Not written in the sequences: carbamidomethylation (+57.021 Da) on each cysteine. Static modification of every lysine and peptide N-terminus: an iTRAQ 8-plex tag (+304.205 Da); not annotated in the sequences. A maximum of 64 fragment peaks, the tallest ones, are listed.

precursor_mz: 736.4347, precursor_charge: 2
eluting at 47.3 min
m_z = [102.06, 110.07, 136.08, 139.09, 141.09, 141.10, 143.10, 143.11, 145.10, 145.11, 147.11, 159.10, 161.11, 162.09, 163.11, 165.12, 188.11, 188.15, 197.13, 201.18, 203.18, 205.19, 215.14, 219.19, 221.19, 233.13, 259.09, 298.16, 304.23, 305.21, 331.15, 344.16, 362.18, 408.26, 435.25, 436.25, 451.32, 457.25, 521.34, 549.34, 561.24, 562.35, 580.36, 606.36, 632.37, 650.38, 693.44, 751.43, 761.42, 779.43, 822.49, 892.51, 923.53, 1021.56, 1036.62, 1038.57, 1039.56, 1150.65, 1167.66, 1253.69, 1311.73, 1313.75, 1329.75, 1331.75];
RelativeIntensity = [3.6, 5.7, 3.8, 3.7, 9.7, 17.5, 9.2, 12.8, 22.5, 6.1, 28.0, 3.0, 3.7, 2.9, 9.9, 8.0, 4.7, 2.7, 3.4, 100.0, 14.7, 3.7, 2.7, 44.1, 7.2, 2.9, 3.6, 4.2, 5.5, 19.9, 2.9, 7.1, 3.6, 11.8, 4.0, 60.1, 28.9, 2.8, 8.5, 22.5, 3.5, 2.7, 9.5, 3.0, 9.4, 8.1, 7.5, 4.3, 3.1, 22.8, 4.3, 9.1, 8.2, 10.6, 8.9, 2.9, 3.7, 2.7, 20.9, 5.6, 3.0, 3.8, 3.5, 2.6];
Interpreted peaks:
m/z 451.32: y(1) +K
m/z 580.36: y(2) +E
m/z 693.44: y(3) +L
m/z 822.49: y(4) +E
m/z 923.53: y(5) +T
m/z 1036.62: y(6) +L
m/z 436.25: b(1) +M
m/z 549.34: b(2) +L
m/z 650.38: b(3) +T
m/z 779.43: b(4) +E
m/z 892.51: b(5) +L
m/z 1021.56: b(6) +E
m/z 562.35: y(2)-H2O
m/z 632.37: b(3)-H2O
m/z 761.42: b(4)-H2O
m/z 408.26: a(1)
m/z 521.34: a(2)
m/z 751.43: a(4)
m/z 102.06: Imm-E
m/z 305.21: cleaved tag
What it could be:
1. MLTELEK - 0.99
Elemental formula: C51[13C]14H114N14[15N]2O19S | Calculated mass: 1470.8577 Da | Intensity explained: 38% | Bond coverage: 6 of 6 | From protein: Protein S100-A8 (S100A8, P05109) | Residues: 1-7 | Species: Homo sapiens | Precursor neutral mass: 1470.855 Da | Residues whose order the peaks leave open: none

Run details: The sample was obtained from Homo sapiens. Sample conditions: material: uterosacral ligament connective tissue. The peptides come from proteins digested with trypsin. Instrument for these spectra: Q Exactive.